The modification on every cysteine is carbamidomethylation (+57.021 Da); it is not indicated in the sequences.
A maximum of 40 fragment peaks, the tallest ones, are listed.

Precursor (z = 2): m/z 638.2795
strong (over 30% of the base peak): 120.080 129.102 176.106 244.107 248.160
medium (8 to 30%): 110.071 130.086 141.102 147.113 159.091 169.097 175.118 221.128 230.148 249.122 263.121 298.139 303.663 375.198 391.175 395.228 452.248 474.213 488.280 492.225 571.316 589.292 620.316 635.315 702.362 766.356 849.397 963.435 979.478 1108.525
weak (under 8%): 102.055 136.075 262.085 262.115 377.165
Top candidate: FTNM(ox)MM(ox)IGGNK - probable or FTNM(ox)M(ox)MIGGNK - outside chance
Localization is not certain.
Modified residues: oxidation on M4 and oxidation on M6; Monoisotopic mass: 1274.5458 Da; Share of listed intensity explained: 46%; Cleavages seen: 6 of 10; Protein match: Small ribosomal subunit protein uS7m (MRPS7, Q9Y2R9); Location: 94-104; Organism: Homo sapiens; Measured neutral mass: 1274.544 Da; Stretches of unproven order: F1-T2, N3-M4, G8-N10
Peak identities for the first candidate: 147.113: y1; 375.198: y4; 488.280: y5; 635.315: y6; 766.356: y7; 249.122: b2; 129.102: y1-H2O; 130.086: y1-NH3; 571.316: y6-CH4SO; 702.362: y7-CH4SO; 849.397: y8-CH4SO; 963.435: y9-CH4SO; 221.128: a2; 120.080: immonium F

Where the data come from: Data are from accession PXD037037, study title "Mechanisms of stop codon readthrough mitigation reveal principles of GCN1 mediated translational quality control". The study covers Caenorhabditis elegans and Homo sapiens. Digestion: trypsin. These are HCD spectra acquired on Q Exactive HF.